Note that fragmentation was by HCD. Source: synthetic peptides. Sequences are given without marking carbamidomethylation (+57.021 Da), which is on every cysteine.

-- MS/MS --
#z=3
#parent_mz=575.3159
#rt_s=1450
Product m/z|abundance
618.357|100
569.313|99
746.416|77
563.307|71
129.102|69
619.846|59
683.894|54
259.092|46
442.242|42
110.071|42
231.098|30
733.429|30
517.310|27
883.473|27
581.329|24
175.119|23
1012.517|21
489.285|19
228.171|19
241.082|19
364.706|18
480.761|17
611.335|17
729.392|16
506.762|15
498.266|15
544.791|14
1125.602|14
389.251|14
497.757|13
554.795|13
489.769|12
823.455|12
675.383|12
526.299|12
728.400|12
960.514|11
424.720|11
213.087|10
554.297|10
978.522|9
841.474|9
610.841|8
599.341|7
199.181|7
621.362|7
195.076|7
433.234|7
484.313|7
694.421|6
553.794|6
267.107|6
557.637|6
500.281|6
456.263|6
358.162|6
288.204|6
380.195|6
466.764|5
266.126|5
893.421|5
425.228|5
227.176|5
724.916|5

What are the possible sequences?
1. EEVKIIEHQTQTLR, probability 99%

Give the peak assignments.
110.071 is Imm-H, 175.119 is y1, 199.181 is int(II-CO), 227.176 is int(II), 228.171 is int(VK), 231.098 is a2, 241.082 is b2-H2O, 259.092 is b2, 266.126 is int(HQ), 267.107 is int(EH), 288.204 is y2, 358.162 is b3, 364.706 is y6-H2O 2+, 380.195 is int(IEH), 389.251 is y3, 433.234 is y7-H2O 2+, 442.242 is y7 2+, 456.263 is y11 3+, 480.761 is b8-H2O 2+, 484.313 is int(KIIE), 489.285 is y12 3+, 489.769 is b8 2+, 497.757 is y8-H2O 2+, 500.281 is y4-NH3, 506.762 is y8 2+, 517.310 is y4, 544.791 is b9-H2O 2+, 553.794 is b9 2+, 554.297 is y9-H2O 2+, 554.795 is y9-NH3 2+, 563.307 is y9 2+, 569.313 is precursor-H2O 3+, 581.329 is b5-H2O, 599.341 is b5, 610.841 is y10-H2O 2+, 611.335 is y10-NH3 2+, 618.357 is y5, 619.846 is y10 2+, 675.383 is y11-NH3 2+, 683.894 is y11 2+, 694.421 is b6-H2O, 724.916 is y12-NH3 2+, 728.400 is y6-H2O, 729.392 is y6-NH3, 733.429 is y12 2+, 746.416 is y6, 823.455 is b7-H2O, 841.474 is b7, 883.473 is y7, 960.514 is b8-H2O, 978.522 is b8, 1012.517 is y8, 1125.602 is y9